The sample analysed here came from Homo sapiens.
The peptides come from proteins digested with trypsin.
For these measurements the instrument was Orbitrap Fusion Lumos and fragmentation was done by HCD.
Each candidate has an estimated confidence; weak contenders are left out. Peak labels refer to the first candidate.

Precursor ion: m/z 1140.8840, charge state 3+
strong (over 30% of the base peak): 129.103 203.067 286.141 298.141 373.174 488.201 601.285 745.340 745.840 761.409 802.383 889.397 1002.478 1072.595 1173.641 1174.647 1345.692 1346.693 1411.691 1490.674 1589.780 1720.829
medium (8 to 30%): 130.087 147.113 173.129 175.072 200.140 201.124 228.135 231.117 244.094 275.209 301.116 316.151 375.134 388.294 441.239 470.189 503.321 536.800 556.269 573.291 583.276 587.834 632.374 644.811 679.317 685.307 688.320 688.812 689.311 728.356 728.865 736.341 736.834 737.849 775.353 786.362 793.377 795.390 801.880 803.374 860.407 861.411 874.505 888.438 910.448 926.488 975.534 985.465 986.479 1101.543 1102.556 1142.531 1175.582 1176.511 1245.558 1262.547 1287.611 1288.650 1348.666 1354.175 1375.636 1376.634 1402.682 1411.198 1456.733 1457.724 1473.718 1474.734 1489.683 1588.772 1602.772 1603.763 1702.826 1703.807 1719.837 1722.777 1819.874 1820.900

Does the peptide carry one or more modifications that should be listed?
None.

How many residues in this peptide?
Residues: 31.

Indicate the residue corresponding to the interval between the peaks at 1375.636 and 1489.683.
The gap comes to 114.047. The residue that fits is asparagine (N), residue mass 114.043.

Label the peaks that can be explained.
147.113: y1 | 275.209: y2 | 388.294: y3 | 503.321: y4 | 761.409: y6 | 975.534: y8 | 1072.595: y9 | 536.800: y9^2 | 1173.641: y10 | 1345.692: y12 | 1588.772: y14 | 1719.837: y15 | 860.407: y15^2 | 203.067: b2 | 316.151: b3 | 373.174: b4 | 488.201: b5 | 601.285: b6 | 1262.547: b12 | 1375.636: b13 | 688.320: b13^2 | 1489.683: b14 | 745.340: b14^2 | 1602.772: b15 | 801.880: b15^2 | 129.103: y1-18 | 130.087: y1-17 | 1456.733: y13-17 | 728.865: y13-17^2 | 298.141: b3-18 | 470.189: b5-18 | 583.276: b6-18 | 679.317: b13-18^2 | 736.341: b14-18^2 | 736.834: b14-17^2 | 793.377: b15-17^2 | 175.072: a2 | 573.291: a6 | 173.129: int. SL-28 | 200.140: int. LN-28 | 201.124: int. SL | 228.135: int. LN | 231.117: int. VM | 244.094: int. DQ | 286.141: int. LGD | 301.116: int. DQG | 375.134: int. MDQ | 441.239: int. PTLE | 685.307: int. PTLEED | 745.840: b14^2+i | 802.383: b15^2+i | 1174.647: y10+i | 1346.693: y12+i | 1376.634: b13+i | 1457.724: y13-17+i | 1490.674: b14+i | 1589.780: y14+i | 1603.763: b15+i | 1720.829: y15+i

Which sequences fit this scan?
DSLGDIDSEKDSLNIVMDQGDTPTLEEDLKK, 0.99